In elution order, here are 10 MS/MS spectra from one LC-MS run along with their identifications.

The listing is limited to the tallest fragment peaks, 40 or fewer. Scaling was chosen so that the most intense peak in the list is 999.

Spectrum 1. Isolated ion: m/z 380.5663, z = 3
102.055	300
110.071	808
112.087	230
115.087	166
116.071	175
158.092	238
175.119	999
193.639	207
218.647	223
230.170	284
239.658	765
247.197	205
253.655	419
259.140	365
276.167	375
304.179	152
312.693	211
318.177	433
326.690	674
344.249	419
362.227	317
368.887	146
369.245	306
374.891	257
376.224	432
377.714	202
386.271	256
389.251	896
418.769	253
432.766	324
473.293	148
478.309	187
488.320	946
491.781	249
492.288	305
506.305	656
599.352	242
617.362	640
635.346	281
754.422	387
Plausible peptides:
1. (tmt)-RHEVLTR, probability 0.99
Elemental formula: C46[13C]4H87N16[15N]O13
Neutral mass: 1138.677 Da
Explained peaks: y1 at 175.119 | y4 at 488.320 | y3 at 389.251 | imm(H) at 110.071 | b3^2 at 326.690 | b2-NH3 at 506.305 | y5 at 617.362 | b3-NH3^2 at 318.177 | b4^2 at 376.224 | b2-NH3^2 at 253.655 | y6 at 754.422 | y2 at 276.167 | y2-NH3 at 259.140 | b5^2 at 432.766 | imm(E) at 102.055 | intact tag at 230.170 | b3-NH3 at 635.346 | precursor-NH3^3 at 374.891 | b1 at 386.271 | y5-H2O at 599.352 | y1-NH3 at 158.092 | imm(R-NH3) at 112.087 | b1^2 at 193.639 | y6^2 at 377.714

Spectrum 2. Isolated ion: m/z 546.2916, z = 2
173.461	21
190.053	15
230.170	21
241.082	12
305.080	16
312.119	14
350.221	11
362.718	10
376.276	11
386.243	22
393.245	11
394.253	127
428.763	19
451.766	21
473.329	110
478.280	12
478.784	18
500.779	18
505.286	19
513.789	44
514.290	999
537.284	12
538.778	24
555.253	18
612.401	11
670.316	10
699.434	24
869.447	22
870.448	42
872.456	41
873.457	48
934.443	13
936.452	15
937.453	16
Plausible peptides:
1. (ac)-M(ox)DASRPK(tmt), probability 0.98
Elemental formula: C42[13C]4H79N12[15N]O15S
Neutral mass: 1090.569 Da
Explained peaks: precursor-CH4SO^2 at 514.290 | y5^2 at 394.253 | y2 at 473.329 | y4-NH3 at 699.434 | intact tag at 230.170 | y6^2 at 451.766 | b5-CH4SO at 555.253 | b2 at 305.080 | b1 at 190.053 | b3-CH4SO at 312.119 | b2-CH4SO at 241.082 | precursor-H2O^2 at 537.284 | y1 at 376.276 | y3-NH3 at 612.401 | y4-NH3^2 at 350.221

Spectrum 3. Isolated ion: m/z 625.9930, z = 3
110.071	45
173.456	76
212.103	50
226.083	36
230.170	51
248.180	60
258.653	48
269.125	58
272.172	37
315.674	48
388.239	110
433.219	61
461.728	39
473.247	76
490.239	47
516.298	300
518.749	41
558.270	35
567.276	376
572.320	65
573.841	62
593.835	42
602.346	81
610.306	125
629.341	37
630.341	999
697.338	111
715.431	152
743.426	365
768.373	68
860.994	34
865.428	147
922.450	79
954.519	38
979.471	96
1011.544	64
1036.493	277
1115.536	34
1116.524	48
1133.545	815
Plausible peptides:
1. (tmt)-SAQNLPGGGPASHSNPR, probability 0.99
Elemental formula: C75[13C]4H127N26[15N]O26
Neutral mass: 1874.957 Da
Explained peaks: b4 at 630.341 | y12 at 1133.545 | y12^2 at 567.276 | b5 at 743.426 | b3 at 516.298 | y11 at 1036.493 | a5 at 715.431 | y8 at 865.428 | y5 at 610.306 | y6 at 697.338 | b2 at 388.239 | y10 at 979.471 | a4 at 602.346 | y9 at 922.450 | y4 at 473.247 | y7 at 768.373 | b9 at 1011.544 | y8^2 at 433.219 | int PGGG at 269.125 | intact tag at 230.170 | int NP at 212.103 | y12-NH3 at 1116.524 | y10^2 at 490.239 | imm(H) at 110.071 | y11^2 at 518.749 | y9^2 at 461.728 | b8 at 954.519 | y2 at 272.172 | y12-H2O^2 at 558.270 | y12-H2O at 1115.536

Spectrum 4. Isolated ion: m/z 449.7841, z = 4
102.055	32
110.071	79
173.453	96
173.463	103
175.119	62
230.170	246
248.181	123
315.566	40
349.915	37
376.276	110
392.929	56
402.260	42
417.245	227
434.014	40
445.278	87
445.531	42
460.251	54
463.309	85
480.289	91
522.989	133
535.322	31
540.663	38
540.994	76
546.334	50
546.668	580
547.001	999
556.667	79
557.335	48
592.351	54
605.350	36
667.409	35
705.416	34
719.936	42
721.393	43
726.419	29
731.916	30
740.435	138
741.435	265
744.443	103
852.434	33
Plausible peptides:
1. (tmt)-K(tmt)K(tmt)MEESK(tmt), probability 0.90
Elemental formula: C68[13C]16H146N14[15N]4O21S
Neutral mass: 1795.107 Da
Explained peaks: intact tag at 230.170 | y1 at 376.276 | b5^3 at 445.278 | y2 at 463.309 | y3 at 592.351 | y4 at 721.393 | b4^3 at 402.260 | precursor-NH3^4 at 445.531 | b2^3 at 315.566 | y6^2 at 605.350 | b5^2 at 667.409 | y5 at 852.434 | imm(E) at 102.055

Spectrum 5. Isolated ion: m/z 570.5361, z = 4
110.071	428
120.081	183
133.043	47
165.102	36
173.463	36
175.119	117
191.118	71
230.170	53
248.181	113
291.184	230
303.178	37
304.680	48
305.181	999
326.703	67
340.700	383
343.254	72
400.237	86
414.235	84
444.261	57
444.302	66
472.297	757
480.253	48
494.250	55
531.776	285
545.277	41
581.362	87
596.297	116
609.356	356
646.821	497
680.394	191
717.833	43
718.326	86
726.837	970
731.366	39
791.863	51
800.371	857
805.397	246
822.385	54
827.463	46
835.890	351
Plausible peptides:
1. (tmt)-LEHAFC(cam)TETRPYNQGAR, probability 0.99
Elemental formula: C95[13C]4H152N29[15N]O30S
Neutral mass: 2278.115 Da
Explained peaks: b3^2 at 305.181 | y12^2 at 726.837 | y13^2 at 800.371 | b2 at 472.297 | y11^2 at 646.821 | imm(H) at 110.071 | b4^2 at 340.700 | b3 at 609.356 | y14^2 at 835.890 | y9^2 at 531.776 | y7 at 805.397 | b4 at 680.394 | imm(F) at 120.081 | y1 at 175.119 | y10^2 at 596.297 | a3 at 581.362 | y12-NH3^2 at 718.326 | b5^2 at 414.235 | b1 at 343.254 | a2 at 444.302 | b6^2 at 494.250 | intact tag at 230.170 | y13-NH3^2 at 791.863 | imm(C(cam)) at 133.043 | b5 at 827.463 | y12-H2O^2 at 717.833 | y5 at 545.277 | y3 at 303.178

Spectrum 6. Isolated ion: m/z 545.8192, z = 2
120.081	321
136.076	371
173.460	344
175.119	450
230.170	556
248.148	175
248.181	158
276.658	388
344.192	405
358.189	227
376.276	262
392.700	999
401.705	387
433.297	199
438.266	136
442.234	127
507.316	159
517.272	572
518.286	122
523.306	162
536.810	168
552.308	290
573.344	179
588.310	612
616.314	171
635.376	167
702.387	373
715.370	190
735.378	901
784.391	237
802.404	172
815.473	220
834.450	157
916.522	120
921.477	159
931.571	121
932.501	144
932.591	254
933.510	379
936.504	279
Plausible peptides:
1. (tmt)-TIEELTR, probability 0.85
Elemental formula: C44[13C]4H84N11[15N]O16
Neutral mass: 1089.624 Da
Explained peaks: intact tag at 230.170 | y1 at 175.119 | b4 at 702.387 | b5 at 815.473 | b3 at 573.344 | precursor-H2O^2 at 536.810 | y4 at 518.286 | b6 at 916.522

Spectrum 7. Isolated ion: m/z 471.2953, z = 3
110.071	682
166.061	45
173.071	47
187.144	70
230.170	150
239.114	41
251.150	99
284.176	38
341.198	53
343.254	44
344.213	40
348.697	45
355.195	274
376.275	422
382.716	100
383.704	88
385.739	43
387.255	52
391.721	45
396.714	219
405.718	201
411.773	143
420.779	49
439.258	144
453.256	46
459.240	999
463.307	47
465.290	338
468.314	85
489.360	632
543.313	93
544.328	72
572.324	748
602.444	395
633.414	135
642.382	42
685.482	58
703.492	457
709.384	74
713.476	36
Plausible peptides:
1. (tmt)-NDIHTLLK(tmt), probability 0.99
Elemental formula: C58[13C]8H112N14[15N]2O17
Neutral mass: 1410.864 Da
Explained peaks: b2 at 459.240 | b3 at 572.324 | imm(H) at 110.071 | y2 at 489.360 | y4 at 703.492 | y1 at 376.275 | y3 at 602.444 | precursor-H2O^3 at 465.290 | b4^2 at 355.195 | b5-H2O^2 at 396.714 | b5^2 at 405.718 | intact tag at 230.170 | y5-H2O^2 at 411.773 | int IH at 251.150 | y6-H2O^2 at 468.314 | b4 at 709.384 | a3 at 544.328 | y4-H2O at 685.482 | y5^2 at 420.779 | b6-H2O^2 at 453.256 | int HT at 239.114 | b1 at 344.213

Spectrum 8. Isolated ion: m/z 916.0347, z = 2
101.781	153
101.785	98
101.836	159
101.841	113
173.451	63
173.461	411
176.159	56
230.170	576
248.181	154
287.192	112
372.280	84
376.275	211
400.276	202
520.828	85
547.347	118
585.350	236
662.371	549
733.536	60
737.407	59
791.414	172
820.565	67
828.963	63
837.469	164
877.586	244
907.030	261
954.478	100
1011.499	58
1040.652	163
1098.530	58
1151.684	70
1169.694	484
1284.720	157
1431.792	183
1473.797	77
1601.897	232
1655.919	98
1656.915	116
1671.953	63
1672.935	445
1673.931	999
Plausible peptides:
1. (tmt)-GLFDEYGSK(tmt)K(tmt), probability 0.99
Elemental formula: C76[13C]12H138N15[15N]3O23
Neutral mass: 1830.055 Da
Explained peaks: intact tag at 230.170 | b4 at 662.371 | y6 at 1169.694 | precursor-H2O^2 at 907.030 | y4 at 877.586 | y6^2 at 585.350 | y1 at 376.275 | b2 at 400.276 | y8 at 1431.792 | b5 at 791.414 | y5 at 1040.652 | y7 at 1284.720 | b3 at 547.347 | b1 at 287.192 | b6 at 954.478 | y5^2 at 520.828 | a2 at 372.280 | y6-H2O at 1151.684 | y3 at 820.565 | y2 at 733.536 | b7 at 1011.499 | b8 at 1098.530

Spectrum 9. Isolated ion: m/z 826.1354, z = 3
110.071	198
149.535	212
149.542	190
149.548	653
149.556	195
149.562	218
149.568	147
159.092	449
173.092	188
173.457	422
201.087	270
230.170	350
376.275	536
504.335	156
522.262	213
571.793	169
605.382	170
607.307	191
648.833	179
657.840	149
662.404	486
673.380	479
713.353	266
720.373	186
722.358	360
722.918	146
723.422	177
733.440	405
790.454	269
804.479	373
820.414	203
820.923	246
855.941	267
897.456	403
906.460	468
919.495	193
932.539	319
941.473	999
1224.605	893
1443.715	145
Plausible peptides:
1. (tmt)-NK(tmt)EVTWEVLEGEVEK(tmt), probability 0.90
Elemental formula: C103[13C]12H185N22[15N]3O34
Neutral mass: 2475.384 Da
Explained peaks: y1 at 376.275 | b7^2 at 673.380 | imm(W) at 159.092 | y4 at 733.440 | intact tag at 230.170 | y5 at 790.454 | y6 at 919.495 | b8^2 iso1 at 723.422 | b8^2 at 722.918

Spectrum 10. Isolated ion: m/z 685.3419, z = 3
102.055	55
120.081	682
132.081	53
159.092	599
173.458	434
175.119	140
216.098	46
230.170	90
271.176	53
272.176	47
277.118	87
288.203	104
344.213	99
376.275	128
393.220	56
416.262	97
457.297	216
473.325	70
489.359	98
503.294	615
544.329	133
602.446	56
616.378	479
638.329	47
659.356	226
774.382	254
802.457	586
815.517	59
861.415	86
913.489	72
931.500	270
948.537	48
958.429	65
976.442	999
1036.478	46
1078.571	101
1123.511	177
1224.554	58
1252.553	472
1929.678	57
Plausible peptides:
1. (tmt)-NISDDSDFEWLSQLR, probability 0.99
Elemental formula: C87[13C]4H137N22[15N]O31
Neutral mass: 2053.004 Da
Explained peaks: b7 at 976.442 | imm(F) at 120.081 | y4 at 503.294 | imm(W) at 159.092 | y6 at 802.457 | y5 at 616.378 | b9 at 1252.553 | y7 at 931.500 | b5 at 774.382 | b4 at 659.356 | b2 at 457.297 | b8 at 1123.511 | y1 at 175.119 | b3 at 544.329 | y2 at 288.203 | y8 at 1078.571 | b1 at 344.213 | y3 at 416.262 | intact tag at 230.170 | int FE at 277.118 | b6 at 861.415 | y7-H2O at 913.489 | b7-H2O at 958.429 | a9 at 1224.554 | y6-NH3^2 at 393.220 | imm(E) at 102.055 | y2-NH3 at 271.176 | int SQ at 216.098

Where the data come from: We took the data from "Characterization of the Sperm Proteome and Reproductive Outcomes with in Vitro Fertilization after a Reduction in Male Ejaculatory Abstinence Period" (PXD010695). The biological source of the sample is Homo sapiens. Experimental condition: material: sperm from semen; clinical group: normal. Digestion enzyme: trypsin. Setup: Orbitrap Fusion, HCD.